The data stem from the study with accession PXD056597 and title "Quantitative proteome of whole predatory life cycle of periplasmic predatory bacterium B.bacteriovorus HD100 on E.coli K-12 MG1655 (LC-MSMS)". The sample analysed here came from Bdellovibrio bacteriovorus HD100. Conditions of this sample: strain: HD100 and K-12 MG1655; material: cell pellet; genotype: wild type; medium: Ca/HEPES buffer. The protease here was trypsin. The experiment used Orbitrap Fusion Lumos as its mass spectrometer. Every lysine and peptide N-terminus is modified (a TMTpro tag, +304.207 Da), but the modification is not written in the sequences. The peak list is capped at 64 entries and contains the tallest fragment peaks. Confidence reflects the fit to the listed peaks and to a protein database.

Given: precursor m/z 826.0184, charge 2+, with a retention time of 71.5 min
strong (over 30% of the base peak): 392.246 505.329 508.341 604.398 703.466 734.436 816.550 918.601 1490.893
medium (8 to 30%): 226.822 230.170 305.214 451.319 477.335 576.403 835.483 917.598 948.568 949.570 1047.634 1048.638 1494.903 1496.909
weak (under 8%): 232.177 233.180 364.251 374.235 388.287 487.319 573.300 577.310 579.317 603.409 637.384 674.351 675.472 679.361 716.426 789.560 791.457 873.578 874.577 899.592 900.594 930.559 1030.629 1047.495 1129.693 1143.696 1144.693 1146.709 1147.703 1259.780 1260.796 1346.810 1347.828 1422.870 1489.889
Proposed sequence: SLVVLTPEGK (near certain)
Calculated mass: 1650.0213 Da
Cleavages seen: 9 of 9
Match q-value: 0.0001
Observed mass: 1650.022 Da
Residues the ladder does not order: none
Ions assigned: 305.214 is tag ion; 364.251 is a1; 392.246 is b1; 451.319 is y1; 477.335 is a2; 487.319 is b2-H2O; 505.329 is b2; 508.341 is y2; 576.403 is a3; 604.398 is b3; 637.384 is y3; 675.472 is a4; 703.466 is b4; 716.426 is y4-H2O; 734.436 is y4; 816.550 is b5; 835.483 is y5; 899.592 is b6-H2O; 917.598 is b6; 930.559 is y6-H2O; 948.568 is y6; 949.570 is y6 isotope; 1047.634 is y7; 1143.696 is b8; 1146.709 is y8; 1259.780 is y9